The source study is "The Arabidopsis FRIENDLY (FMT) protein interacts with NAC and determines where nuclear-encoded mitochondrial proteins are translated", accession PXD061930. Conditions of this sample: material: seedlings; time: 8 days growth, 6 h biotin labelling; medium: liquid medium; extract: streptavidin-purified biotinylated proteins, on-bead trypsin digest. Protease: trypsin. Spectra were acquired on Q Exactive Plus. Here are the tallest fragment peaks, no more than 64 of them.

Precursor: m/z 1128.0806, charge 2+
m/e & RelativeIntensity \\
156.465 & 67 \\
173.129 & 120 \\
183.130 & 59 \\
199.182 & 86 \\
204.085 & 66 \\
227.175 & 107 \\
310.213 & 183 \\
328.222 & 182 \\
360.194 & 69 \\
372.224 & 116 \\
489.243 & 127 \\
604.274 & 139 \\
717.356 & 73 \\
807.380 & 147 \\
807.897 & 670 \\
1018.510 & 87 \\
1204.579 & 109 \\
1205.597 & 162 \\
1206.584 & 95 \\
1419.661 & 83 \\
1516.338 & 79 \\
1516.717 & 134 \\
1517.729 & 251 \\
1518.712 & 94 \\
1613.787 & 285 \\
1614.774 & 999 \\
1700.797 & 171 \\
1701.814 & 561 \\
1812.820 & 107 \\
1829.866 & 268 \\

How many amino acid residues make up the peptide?
Residues: 21.

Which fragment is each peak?
y15 (1613.787) | b3-H2O (310.213) | b3 (328.222) | y16 (1700.797) | y15 2+ (807.380) | y5 (604.274) | y14 (1516.717) | y4 (489.243) | y11 (1204.579) | b2 (227.175) | y9 (1018.510) | a2 (199.182) | y13 (1419.661) | y6 (717.356) | y3 (360.194)

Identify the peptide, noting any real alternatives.
- LLTVQSPPSQGETSLIDEANR (99%)